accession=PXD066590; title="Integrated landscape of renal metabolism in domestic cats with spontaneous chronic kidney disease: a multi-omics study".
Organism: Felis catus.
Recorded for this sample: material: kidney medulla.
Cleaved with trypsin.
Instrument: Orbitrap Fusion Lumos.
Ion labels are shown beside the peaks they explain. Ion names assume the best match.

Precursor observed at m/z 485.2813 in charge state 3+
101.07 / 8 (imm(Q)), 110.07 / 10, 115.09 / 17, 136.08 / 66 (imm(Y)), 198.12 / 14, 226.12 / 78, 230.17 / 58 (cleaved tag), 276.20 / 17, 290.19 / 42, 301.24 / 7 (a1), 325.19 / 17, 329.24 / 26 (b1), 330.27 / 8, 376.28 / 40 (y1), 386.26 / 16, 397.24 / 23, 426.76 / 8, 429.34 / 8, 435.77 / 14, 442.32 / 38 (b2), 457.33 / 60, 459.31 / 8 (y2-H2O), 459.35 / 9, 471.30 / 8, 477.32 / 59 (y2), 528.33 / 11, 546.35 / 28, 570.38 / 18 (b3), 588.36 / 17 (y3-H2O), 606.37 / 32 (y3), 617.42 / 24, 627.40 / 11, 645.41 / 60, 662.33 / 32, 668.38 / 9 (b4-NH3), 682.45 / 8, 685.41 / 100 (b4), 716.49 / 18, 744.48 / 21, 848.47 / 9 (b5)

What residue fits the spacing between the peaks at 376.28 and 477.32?
Peak-to-peak difference 101.04; matches threonine (T), residue mass 101.05.

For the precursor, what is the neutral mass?
Neutral mass = 3 × (m/z − 1.00728) = 1452.822 Da.

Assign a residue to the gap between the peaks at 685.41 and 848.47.
The separation is 163.06, consistent with tyrosine (Y) at residue mass 163.06.

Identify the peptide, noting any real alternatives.
[+229.1629]-VIQDYETK[+229.1629] 99%

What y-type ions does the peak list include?
y1, y2 and y3.